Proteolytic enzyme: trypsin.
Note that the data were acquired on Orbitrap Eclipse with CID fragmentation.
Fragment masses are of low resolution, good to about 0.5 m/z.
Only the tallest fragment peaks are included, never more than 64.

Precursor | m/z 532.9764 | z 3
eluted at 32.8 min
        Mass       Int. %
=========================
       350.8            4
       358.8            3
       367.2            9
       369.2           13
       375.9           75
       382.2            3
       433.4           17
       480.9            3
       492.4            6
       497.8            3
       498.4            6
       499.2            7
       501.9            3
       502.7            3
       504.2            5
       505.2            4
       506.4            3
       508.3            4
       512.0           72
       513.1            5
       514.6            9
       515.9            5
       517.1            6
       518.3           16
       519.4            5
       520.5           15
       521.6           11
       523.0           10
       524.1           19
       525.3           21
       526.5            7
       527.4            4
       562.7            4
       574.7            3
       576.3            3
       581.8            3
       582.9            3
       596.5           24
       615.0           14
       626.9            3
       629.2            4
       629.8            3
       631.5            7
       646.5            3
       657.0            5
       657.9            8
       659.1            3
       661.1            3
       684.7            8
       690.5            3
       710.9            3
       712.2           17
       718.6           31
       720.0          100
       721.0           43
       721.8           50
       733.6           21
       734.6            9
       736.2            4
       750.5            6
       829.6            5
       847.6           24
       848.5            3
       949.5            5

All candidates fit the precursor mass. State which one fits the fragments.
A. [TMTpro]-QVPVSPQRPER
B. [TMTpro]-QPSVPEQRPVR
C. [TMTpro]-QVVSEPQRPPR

Candidate C, [TMTpro]-QVVSEPQRPPR. How many b and y ions match? 4 for A, 4 for B and 11 for C.

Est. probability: 0.99
Explained peaks:
369.2: y3 +PPR
525.3: y4 +R
750.5: y6 +PQ
375.9: y6++
433.4: b1 +[TMTpro]-Q
631.5: b3 +VV
718.6: b4 +S
847.6: b5 +E
615.0: b8++ +PQR
712.2: b10++ +PP
733.6: y6-NH3
734.6: y6-NH3 iso1
848.5: b5 iso1